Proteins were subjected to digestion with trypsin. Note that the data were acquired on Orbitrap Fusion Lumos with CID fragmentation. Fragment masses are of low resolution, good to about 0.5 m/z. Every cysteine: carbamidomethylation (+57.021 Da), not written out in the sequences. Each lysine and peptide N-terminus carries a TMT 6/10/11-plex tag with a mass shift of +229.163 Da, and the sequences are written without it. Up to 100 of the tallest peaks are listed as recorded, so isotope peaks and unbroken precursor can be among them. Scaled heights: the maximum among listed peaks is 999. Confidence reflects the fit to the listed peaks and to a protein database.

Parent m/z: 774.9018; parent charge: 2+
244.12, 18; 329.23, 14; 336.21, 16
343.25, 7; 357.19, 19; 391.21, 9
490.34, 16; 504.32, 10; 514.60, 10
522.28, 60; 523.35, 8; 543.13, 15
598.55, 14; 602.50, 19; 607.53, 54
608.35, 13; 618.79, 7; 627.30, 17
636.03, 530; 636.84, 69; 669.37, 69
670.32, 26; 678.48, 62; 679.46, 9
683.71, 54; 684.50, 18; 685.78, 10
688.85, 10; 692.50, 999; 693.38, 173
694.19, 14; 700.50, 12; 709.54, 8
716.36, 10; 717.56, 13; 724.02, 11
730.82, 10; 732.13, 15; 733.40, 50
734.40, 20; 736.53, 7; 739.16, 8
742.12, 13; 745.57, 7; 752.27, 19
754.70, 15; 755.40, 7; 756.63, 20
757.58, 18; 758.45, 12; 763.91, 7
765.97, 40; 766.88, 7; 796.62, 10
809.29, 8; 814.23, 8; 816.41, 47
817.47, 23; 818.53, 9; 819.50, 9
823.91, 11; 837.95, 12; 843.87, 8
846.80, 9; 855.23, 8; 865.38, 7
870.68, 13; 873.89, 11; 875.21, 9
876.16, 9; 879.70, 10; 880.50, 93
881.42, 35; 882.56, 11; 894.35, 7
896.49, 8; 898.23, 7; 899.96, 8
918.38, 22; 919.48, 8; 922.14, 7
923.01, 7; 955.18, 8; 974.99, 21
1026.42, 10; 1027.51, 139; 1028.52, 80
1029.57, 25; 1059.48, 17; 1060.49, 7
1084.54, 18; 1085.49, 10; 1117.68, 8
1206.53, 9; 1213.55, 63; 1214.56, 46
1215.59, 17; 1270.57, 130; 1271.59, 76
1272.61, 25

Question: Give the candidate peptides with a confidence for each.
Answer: LFDQFFGEGLF
Conf.: 0.99
Next best: none in contention

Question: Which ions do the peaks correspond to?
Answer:
1027.51: b6
1270.57: b9
880.50: b5
1028.52: b6 isotope
1271.59: b9 isotope
669.37: y6
1213.55: b8
522.28: y5
733.40: b4
816.41: y7
1214.56: b8 isotope
765.97: precursor-H2O++
881.42: b5 isotope
670.32: y6 isotope
817.47: y7 isotope
734.40: b4 isotope
523.35: y5 isotope

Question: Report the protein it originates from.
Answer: Alpha-crystallin A chain (CRYAA, P02489, Homo sapiens), residues 22 to 32; number of other genes with the same peptide: 1.

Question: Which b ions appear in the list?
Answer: b4, b5, b6, b8 and b9.

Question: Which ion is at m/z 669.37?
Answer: What appears at m/z 669.37 is y6, namely the last 6 residues (FGEGLF), charge 1+.

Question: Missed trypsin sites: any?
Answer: It has none.